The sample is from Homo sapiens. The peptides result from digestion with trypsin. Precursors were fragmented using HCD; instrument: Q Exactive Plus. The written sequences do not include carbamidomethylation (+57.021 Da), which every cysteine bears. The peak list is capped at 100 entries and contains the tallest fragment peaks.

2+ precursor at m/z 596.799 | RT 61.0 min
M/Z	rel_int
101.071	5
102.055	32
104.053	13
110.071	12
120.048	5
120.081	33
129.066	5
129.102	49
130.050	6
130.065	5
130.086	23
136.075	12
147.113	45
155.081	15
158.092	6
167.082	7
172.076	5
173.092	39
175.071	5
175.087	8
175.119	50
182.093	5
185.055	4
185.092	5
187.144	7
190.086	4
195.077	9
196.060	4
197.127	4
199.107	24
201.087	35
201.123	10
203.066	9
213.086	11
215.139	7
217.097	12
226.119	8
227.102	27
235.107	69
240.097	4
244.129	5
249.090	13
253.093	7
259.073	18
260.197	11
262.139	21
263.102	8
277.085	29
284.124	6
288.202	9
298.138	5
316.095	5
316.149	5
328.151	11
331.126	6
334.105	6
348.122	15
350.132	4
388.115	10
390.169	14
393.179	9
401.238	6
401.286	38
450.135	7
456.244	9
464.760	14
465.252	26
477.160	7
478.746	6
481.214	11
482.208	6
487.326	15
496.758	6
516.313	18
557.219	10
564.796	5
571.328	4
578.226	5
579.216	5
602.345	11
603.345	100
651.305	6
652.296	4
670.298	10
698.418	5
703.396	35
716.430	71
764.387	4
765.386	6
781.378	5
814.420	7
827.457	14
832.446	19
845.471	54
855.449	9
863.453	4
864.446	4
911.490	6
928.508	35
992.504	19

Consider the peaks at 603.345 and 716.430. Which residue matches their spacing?
They sit 113.085 apart, and that matches leucine or isoleucine (L/I) (residue mass 113.084).

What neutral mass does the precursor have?
A neutral mass of 1191.583 Da follows from (m/z − 1.00728) × 2.

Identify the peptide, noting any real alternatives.
AEM[+15.9949]ELSDLIR, probability 99%

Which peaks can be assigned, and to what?
  175.12 y1
  288.20 y2
  401.29 y3
  516.31 y4
  603.35 y5
  716.43 y6
  845.47 y7
  992.50 y8
  496.76 y8++
  201.09 b2
  348.12 b3
  477.16 b4
  158.09 y1-NH3
  698.42 y6-H2O
  827.46 y7-H2O
  928.51 y8-CH4SO
  464.76 y8-CH4SO++
  284.12 b3-CH4SO
  173.09 a2
  564.80 prec-CH4SO++
  298.14 int. LSD-H2O
  316.15 int. LSD
  390.17 int. M[+15.9949]EL
  102.06 Imm-E
  104.05 Imm-M

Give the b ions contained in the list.
b2, b3 and b4.

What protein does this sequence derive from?
Polycystin-2 (PKD2, Q13563), residues 696 to 705.

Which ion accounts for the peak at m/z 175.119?
m/z 175.119 is assigned as y1, that is, the last residue (R), charge 1+.